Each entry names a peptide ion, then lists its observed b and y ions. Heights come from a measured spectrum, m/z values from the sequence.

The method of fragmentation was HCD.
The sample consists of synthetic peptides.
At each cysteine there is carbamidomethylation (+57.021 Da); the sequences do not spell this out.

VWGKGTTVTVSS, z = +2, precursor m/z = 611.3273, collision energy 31
106.0499 16 y1
193.0819 100 y2
286.1550 43 b2
292.1503 8 y3
393.1980 3 y4
415.2320 5 b8 2+
465.7558 27 b9 2+
515.2900 5 b10 2+
558.8060 11 b11 2+
629.3406 7 b6
730.3882 22 b7
829.4567 30 b8
930.5043 59 b9
936.4996 26 y10
1029.5728 15 b10
1122.5790 4 y11

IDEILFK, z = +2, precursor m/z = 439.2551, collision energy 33
147.1128 31 y1
229.1183 28 b2
294.1812 87 y2
358.1609 99 b3
407.2653 48 y3
471.2449 33 b4
520.3494 21 y4
649.3920 35 y5
764.4189 100 y6

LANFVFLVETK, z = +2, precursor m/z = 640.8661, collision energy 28
147.1128 4 y1
185.1284 37 b2
248.1605 14 y2
299.1714 41 b3
377.2031 16 y3
418.2498 27 y7 2+
446.2398 17 b4
476.2715 15 y4
491.7840 1 y8 2+
545.3082 5 b5
548.8055 3 y9 2+
584.3240 2 y10 2+
589.3555 19 y5
692.3766 1 b6
736.4240 100 y6
805.4607 2 b7
835.4924 87 y7
982.5608 32 y8
1096.6038 49 y9
1167.6409 14 y10

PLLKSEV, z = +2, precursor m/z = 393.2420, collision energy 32
118.0863 32 y1
211.1441 89 b2
226.6652 1 b4 2+
247.1288 3 y2
270.1812 6 b5 2+
324.2282 28 b3
334.1609 13 y3
334.7025 14 b6 2+
452.3231 7 b4
462.2558 100 y4
539.3552 8 b5
575.3399 91 y5
668.3978 8 b6
688.4240 57 y6

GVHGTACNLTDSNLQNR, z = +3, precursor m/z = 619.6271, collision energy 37
157.0972 1 b2
175.1190 24 y1
262.1348 3 b6 2+
289.1619 25 y2
294.1561 30 b3
342.1501 7 b7 2+
351.1775 12 b4
366.1934 1 y6 2+
417.2205 43 y3
452.2252 19 b5
455.7136 5 b9 2+
523.2623 38 b6
530.3045 37 y4
644.3475 32 y5
683.2930 34 b7
731.3795 99 y6
797.3359 79 b8
846.4064 100 y7
910.4200 12 b9
947.4541 99 y8
1011.4677 2 b10
1060.5382 6 y9
1126.4946 1 b11
1174.5811 2 y10

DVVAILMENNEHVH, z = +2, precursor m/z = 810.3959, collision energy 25
156.0768 32 y1
215.1026 32 b2
255.1452 6 y2
314.1711 45 b3
385.2082 100 b4
392.2041 14 y3
498.2922 57 b5
521.2466 6 y4
561.7535 9 y9 2+
611.3763 29 b6
618.2955 9 y10 2+
635.2896 6 y5
653.8141 24 y11 2+
703.3483 21 y12 2+
742.4167 11 b7
749.3325 22 y6
878.3751 34 y7
1009.4156 82 y8
1122.4996 94 y9
1235.5837 26 y10
1306.6208 28 y11
1405.6892 3 y12
1464.7151 7 b13

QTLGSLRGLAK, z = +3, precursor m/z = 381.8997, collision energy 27
147.1128 19 y1
218.1499 9 y2
329.2239 4 y6 2+
372.7400 12 y7 2+
388.2554 3 y4
401.2507 100 y8 2+
457.7927 43 y9 2+
499.2931 12 b10 2+
508.3166 8 y10 2+
801.4941 8 y8

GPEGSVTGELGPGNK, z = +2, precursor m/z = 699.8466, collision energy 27
147.1128 4 y1
155.0815 28 b2
261.1557 4 y2
284.1241 42 b3
318.1772 2 y3
341.1456 12 b4
415.2299 27 y4
428.1776 12 b5
472.2514 41 y5
527.2460 13 b6
585.3355 20 y6
622.8095 1 y13 2+
628.2937 7 b7
671.3359 17 y14 2+
685.3151 2 b8
714.3781 8 y7
771.3995 53 y8
814.3577 5 b9
872.4472 100 y9
927.4418 7 b10
971.5156 42 y10
984.4633 5 b11
1058.5476 26 y11
1115.5691 54 y12
1138.5375 1 b13
1244.6117 21 y13
1252.5804 2 b14

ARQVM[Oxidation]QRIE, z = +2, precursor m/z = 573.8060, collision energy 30
228.1455 33 b2
261.1445 17 y2
443.7374 100 b7 2+
455.2725 17 b4
500.2794 50 b8 2+
602.3079 33 b5
791.4080 33 y6
919.4666 33 y7